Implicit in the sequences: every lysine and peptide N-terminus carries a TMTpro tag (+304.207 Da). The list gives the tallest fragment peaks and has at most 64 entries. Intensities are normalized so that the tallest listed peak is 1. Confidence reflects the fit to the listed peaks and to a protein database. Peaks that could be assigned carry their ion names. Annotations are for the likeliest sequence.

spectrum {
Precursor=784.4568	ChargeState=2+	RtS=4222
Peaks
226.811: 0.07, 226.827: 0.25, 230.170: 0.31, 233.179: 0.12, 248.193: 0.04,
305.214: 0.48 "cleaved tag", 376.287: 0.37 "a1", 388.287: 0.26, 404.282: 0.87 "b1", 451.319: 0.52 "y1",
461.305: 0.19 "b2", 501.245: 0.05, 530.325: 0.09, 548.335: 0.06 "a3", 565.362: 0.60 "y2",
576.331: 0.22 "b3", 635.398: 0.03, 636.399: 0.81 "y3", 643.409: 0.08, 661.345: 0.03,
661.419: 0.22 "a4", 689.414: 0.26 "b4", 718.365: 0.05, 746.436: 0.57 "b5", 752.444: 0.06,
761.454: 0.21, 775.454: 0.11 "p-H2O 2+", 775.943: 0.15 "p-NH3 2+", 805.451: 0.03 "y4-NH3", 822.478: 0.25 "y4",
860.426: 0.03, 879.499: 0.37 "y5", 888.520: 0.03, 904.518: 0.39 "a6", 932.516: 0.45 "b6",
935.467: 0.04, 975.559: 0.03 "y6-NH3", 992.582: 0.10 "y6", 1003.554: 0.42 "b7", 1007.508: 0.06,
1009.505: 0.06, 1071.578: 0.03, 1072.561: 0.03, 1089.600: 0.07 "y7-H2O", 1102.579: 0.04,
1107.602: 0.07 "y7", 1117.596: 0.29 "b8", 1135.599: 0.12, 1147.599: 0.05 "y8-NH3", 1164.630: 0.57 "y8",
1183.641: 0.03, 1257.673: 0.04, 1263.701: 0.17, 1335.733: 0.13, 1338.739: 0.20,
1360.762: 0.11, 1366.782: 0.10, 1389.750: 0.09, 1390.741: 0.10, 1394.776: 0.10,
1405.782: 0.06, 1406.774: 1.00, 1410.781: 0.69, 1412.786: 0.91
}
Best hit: VGS[+27.9949]LGWANK (confidence 90%)
Calculated mass: 1566.9015 Da; Bonds covered: 8 of 8; Precursor neutral mass: 1566.899 Da

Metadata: The digesting enzyme was trypsin. The measurements were made on Orbitrap Fusion Lumos.